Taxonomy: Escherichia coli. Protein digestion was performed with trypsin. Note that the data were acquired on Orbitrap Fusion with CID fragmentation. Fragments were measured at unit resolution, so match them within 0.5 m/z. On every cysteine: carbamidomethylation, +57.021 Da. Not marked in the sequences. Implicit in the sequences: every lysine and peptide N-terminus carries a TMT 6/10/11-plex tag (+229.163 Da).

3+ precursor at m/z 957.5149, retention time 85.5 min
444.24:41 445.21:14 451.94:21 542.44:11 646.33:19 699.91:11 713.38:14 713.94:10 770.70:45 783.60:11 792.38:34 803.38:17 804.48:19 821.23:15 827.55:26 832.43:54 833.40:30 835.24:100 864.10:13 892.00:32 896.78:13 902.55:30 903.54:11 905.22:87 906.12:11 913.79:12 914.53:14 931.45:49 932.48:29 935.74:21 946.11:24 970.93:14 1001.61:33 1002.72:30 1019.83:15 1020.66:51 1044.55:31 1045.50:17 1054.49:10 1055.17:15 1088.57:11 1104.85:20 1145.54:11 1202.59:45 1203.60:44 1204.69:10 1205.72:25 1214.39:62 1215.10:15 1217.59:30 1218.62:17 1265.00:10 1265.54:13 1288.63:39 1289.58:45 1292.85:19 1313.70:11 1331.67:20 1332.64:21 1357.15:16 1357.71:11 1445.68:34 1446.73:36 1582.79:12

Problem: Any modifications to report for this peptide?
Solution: No modifications to list.

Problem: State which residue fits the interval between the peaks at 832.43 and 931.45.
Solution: The gap comes to 99.02. The residue that fits is valine (V), residue mass 99.07.

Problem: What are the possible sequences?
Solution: IAQFNVVSEAHNEGTIVSVSDGVIR
Posterior probability: 0.99

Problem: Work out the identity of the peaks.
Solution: 835.24 -> b13++, 1214.39 -> b21++, 832.43 -> y8, 931.45 -> y9, 770.70 -> b12++, 1202.59 -> y12, 444.24 -> y4, 1288.63 -> b10, 1446.73 -> y14 isotope, 1445.68 -> y14, 792.38 -> y15++, 1001.61 -> b7, 892.00 -> y17++, 1044.55 -> y10, 902.55 -> b6, 833.40 -> y8 isotope, 1217.59 -> b9, 932.48 -> y9 isotope, 827.55 -> y16++, 935.74 -> y18++, 1332.64 -> y13 isotope, 1331.67 -> y13, 646.33 -> y6, 803.38 -> b5, 1045.50 -> y10 isotope, 1218.62 -> b9 isotope, 1019.83 -> b17++, 445.21 -> y4 isotope, 970.93 -> b16++, 713.38 -> b11++, 913.79 -> b15++, 1582.79 -> y15, 1088.57 -> b8, 903.54 -> b6 isotope, 1145.54 -> y11, 1265.00 -> y24++, 1054.49 -> b18-H2O++